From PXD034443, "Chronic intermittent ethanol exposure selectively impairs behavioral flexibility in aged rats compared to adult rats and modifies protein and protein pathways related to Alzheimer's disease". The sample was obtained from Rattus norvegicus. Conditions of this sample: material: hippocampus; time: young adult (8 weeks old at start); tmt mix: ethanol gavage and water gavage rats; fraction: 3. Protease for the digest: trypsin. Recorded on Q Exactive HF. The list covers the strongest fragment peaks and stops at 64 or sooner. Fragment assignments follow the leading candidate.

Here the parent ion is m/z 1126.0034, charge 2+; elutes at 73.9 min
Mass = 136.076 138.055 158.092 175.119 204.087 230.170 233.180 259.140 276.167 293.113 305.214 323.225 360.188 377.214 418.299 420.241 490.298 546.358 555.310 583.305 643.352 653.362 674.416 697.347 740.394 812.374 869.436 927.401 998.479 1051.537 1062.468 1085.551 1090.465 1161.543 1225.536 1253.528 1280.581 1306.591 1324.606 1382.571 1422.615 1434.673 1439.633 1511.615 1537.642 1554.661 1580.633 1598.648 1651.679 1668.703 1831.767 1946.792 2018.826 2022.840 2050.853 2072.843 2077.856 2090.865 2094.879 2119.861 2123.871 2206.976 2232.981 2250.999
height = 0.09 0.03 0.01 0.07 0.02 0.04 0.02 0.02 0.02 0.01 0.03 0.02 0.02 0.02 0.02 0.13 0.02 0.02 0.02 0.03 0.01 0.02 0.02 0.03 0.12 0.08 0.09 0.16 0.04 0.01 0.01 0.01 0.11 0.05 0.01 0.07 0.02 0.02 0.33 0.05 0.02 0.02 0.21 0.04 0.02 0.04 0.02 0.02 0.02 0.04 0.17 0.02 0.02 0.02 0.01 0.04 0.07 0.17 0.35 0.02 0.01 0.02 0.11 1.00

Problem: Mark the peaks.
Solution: {"136.076": "Y immonium", "158.092": "y1-NH3", "175.119": "y1", "259.140": "y2-NH3", "276.167": "y2", "293.113": "int YE", "305.214": "cleaved tag", "360.188": "y3-NH3", "377.214": "y3", "420.241": "b1", "490.298": "y4", "555.310": "a2", "583.305": "b2", "653.362": "y5", "697.347": "b3", "740.394": "y6", "812.374": "b4", "869.436": "y7", "927.401": "b5", "998.479": "y8", "1062.468": "a6", "1090.465": "b6", "1161.543": "y9", "1225.536": "a7", "1253.528": "b7", "1306.591": "y10-H2O", "1324.606": "y10", "1382.571": "b8", "1422.615": "y11-NH3", "1439.633": "y11", "1511.615": "b9", "1537.642": "y12-NH3", "1554.661": "y12", "1580.633": "b10-H2O", "1598.648": "b10", "1651.679": "y13-NH3", "1668.703": "y13", "1831.767": "y14", "2250.999": "p"}

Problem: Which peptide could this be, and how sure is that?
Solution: (tmtpro)-DYNDDYYEESYLTTR (0.99)

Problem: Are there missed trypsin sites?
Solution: Count: 0.

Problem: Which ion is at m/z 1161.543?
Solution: m/z 1161.543 corresponds to y9, i.e. the last 9 residues (YEESYLTTR), charge 1+.

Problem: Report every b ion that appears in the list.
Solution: b1, b2, b3, b4, b5, b6, b7, b8, b9 and b10.